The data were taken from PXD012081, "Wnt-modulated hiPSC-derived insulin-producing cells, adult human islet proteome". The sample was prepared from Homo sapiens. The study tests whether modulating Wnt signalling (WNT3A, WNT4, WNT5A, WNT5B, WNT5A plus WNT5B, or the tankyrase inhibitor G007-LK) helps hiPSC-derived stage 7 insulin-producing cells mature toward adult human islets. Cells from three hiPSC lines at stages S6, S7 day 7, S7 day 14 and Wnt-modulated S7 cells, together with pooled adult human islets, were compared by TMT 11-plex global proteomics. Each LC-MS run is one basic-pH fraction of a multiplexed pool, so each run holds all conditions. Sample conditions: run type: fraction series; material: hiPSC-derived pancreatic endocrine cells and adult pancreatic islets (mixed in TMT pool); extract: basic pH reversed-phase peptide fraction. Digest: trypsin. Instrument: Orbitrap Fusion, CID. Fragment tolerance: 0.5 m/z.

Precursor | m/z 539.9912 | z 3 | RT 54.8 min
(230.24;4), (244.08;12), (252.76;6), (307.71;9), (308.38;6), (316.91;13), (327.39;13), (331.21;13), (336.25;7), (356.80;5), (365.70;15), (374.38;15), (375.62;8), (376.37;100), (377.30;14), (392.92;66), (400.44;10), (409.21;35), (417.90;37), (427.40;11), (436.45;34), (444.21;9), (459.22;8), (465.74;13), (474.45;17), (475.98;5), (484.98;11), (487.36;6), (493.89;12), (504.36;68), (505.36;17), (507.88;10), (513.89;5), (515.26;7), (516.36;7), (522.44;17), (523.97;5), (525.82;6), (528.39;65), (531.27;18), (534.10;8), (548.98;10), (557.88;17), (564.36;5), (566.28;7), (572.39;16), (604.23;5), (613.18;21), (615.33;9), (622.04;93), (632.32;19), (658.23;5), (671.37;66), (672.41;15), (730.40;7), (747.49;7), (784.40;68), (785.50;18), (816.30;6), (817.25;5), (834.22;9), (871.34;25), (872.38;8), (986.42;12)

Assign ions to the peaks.
376.37: y1 +K(+229.16) | 504.36: y2 +Q | 252.76: y2^2+ | 632.32: y3 +Q | 316.91: y3^2+ | 747.49: y4 +D | 374.38: y4^2+ | 834.22: y5 +S | 417.90: y5^2+ | 474.45: y6^2+ +L | 523.97: y7^2+ +V | 572.39: b3 +(+229.16)-QLT | 671.37: b4 +V | 784.40: b5 +L | 392.92: b5^2+ | 871.34: b6 +S | 436.45: b6^2+ | 986.42: b7 +D | 493.89: b7^2+ | 557.88: b8^2+ +Q | 622.04: b9^2+ +Q | 615.33: y3-NH3 | 730.40: y4-NH3 | 427.40: b6-H2O^2+ | 484.98: b7-H2O^2+ | 548.98: b8-H2O^2+ | 534.10: prec-H2O^3+ | 377.30: y1 iso1 | 505.36: y2 iso1 | 672.41: b4 iso1 | 785.50: b5 iso1 | 872.38: b6 iso1

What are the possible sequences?
1. (+229.16)-QLTVLSDQQK(+229.16): 99%

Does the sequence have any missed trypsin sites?
Count: 0.